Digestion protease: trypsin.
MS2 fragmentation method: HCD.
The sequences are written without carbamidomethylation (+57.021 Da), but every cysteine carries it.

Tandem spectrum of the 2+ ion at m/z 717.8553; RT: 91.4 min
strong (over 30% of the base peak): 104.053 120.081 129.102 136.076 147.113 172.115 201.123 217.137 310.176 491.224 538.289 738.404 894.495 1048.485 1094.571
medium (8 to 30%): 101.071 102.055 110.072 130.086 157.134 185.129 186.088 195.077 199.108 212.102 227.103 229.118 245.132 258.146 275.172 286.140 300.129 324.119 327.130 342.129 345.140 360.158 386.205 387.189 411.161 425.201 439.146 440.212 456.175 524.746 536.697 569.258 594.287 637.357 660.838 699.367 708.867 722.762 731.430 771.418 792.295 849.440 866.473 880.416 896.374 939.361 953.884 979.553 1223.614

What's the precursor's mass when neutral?
Subtract 1.00728 from the m/z and multiply the result by 2: 1433.696 Da.

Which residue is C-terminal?
Lysine, i.e. K.

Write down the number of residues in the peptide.
Residue count: 12.

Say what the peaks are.
147.11 = y1 | 310.18 = y2 | 425.20 = y3 | 538.29 = y4 | 637.36 = y5 | 738.40 = y6 | 866.47 = y7 | 979.55 = y8 | 1094.57 = y9 | 1223.61 = y10 | 660.84 = y11++ | 212.10 = b2 | 456.18 = b4 | 569.26 = b5 | 129.10 = y1-H2O | 130.09 = y1-NH3 | 849.44 = y7-NH3 | 195.08 = b2-NH3 | 324.12 = b3-NH3 | 439.15 = b4-NH3 | 880.42 = b8-NH3 | 342.13 = internal PED | 101.07 = immonium Q | 102.06 = immonium E | 136.08 = immonium Y

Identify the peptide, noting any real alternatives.
1. NPEDLQTVLDYK	firm, 99%

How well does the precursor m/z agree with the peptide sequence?
The calculated m/z comes out at 717.8592, for an error of -5.4 ppm.

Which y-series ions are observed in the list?
y1, y2, y3, y4, y5, y6, y7, y8, y9, y10 and y11.

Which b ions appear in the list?
b2, b4 and b5.